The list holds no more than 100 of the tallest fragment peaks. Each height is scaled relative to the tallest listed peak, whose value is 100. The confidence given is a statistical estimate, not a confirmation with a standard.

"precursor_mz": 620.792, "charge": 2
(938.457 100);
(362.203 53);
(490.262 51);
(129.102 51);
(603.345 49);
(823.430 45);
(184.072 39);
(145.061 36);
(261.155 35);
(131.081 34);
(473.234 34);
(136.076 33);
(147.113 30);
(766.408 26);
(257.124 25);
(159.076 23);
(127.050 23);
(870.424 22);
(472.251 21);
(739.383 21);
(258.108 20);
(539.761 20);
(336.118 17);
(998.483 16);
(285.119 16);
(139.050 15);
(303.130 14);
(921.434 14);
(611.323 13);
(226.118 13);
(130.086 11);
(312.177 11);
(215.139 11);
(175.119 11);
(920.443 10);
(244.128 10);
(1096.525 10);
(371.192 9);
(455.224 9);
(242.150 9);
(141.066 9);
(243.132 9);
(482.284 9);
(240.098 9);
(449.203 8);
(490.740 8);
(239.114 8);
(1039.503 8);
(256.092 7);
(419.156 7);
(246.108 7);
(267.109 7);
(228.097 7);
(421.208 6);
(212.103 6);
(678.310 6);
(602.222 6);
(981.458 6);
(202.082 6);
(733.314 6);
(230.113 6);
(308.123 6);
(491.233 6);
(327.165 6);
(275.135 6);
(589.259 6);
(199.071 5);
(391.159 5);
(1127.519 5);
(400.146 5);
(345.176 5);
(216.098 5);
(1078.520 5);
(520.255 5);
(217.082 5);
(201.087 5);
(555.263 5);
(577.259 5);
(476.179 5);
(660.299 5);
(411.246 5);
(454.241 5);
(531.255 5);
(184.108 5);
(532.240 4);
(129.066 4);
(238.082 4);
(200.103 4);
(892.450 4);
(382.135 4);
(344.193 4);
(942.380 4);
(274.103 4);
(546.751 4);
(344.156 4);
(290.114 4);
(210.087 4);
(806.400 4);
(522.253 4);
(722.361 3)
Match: GSGTN[Deamidated]GYIQTNK [confident]
PTMs: deamidation on N5
Formula: C51H81N15O21
Monoisotopic mass: 1239.5731 Da
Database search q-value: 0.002
Interpreted peaks: y1 147.11; y2 261.16; y3 362.20; y4 490.26; y5 603.35; y6 766.41; y7 823.43; y8 938.46; y9 1039.50; y9^2 520.26; y10 1096.53; b2 145.06; b3 202.08; b4 303.13; y1-H2O 129.10; y1-NH3 130.09; y2-NH3 244.13; y3-H2O 344.19; y3-NH3 345.18; y4-H2O 472.25; y4-NH3 473.23; y7-NH3 806.40; y8-H2O 920.44; y8-NH3 921.43; y10-H2O 1078.52; y10-H2O^2 539.76; b2-H2O 127.05; b3-H2O 184.07; b4-H2O 285.12; b5-H2O 400.15; b8-H2O 733.31; a4 275.14; int(GT-CO) 131.08; int(GT-H2O) 141.07; int(GT) 159.08; int(TN[Deamidated]-H2O) 199.07; int(QT-H2O) 212.10; int(TN) 216.10; int(TN[Deamidated]) 217.08; int(SGT-H2O) 228.10; int(QT) 230.11; int(IQ) 242.15; int(SGT) 246.11; int(GTN[Deamidated]-H2O) 256.09; int(GTN[Deamidated]) 274.10; int(N[Deamidated]GY) 336.12; int(QTN) 344.16; int(N[Deamidated]GYI) 449.20; Y immonium 136.08

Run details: The sample comes from Marchantia polymorpha. The protease here was trypsin. These are HCD spectra acquired on Orbitrap Exploris 480.